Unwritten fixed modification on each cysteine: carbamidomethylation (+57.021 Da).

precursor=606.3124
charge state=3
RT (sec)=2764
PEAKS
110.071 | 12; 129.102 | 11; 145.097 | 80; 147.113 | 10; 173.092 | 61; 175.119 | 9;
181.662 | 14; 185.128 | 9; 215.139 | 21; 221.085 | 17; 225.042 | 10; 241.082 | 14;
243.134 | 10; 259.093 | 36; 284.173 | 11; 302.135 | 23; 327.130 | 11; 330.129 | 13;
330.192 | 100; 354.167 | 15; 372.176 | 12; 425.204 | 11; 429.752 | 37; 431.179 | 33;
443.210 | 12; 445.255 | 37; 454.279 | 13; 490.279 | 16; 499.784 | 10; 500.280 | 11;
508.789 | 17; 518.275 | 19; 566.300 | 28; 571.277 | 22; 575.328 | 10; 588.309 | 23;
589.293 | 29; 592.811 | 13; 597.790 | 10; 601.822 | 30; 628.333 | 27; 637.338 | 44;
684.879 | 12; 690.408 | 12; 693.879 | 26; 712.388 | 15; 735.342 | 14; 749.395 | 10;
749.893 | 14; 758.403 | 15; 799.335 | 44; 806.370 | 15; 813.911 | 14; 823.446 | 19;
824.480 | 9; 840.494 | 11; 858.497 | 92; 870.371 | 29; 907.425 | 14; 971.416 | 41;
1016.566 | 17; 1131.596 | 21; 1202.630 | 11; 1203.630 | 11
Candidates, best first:
#1 TAEEIAADGTPAHVVAHK: 0.99
Elemental formula: C78H125N23O27
Monoisotopic mass: 1815.9115 Da
Precursor error: +2.1 ppm
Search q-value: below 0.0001
Taxon: Mycobacterium tuberculosis
Observed mass: 1815.915 Da
Annotation: {"147.113": "y1", "284.173": "y2", "454.279": "y4", "690.408": "y6", "858.497": "y8", "429.752": "y8++", "1016.566": "y10", "508.789": "y10++", "1131.596": "y11", "566.300": "y11++", "1202.630": "y12", "601.822": "y12++", "637.338": "y13++", "693.879": "y14++", "758.403": "y15++", "173.092": "b2", "302.135": "b3", "431.179": "b4", "129.102": "y1-H2O", "499.784": "y10-H2O++", "592.811": "y12-H2O++", "628.333": "y13-H2O++", "684.879": "y14-H2O++", "749.395": "y15-H2O++", "749.893": "y15-NH3++", "813.911": "y16-H2O++", "145.097": "a2", "185.128": "int(IA)", "215.139": "int(EI-CO)", "241.082": "int(EE-H2O)", "243.134": "int(EI)", "259.093": "int(EE)", "330.129": "int(AEE)", "354.167": "int(EEI-H2O)", "372.176": "int(EEI)", "575.328": "int(PAHVVA)", "110.071": "imm(H)", "1203.630": "y12 M+1"}

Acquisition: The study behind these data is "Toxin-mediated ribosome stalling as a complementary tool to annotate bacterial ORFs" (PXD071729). The specimen is from Mycobacterium tuberculosis H37Rv. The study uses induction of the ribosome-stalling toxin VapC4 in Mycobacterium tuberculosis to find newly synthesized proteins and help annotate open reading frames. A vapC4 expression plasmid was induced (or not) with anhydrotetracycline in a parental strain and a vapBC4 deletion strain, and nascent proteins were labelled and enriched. The protein sample was treated with trypsin for digestion. Acquired on Orbitrap Eclipse.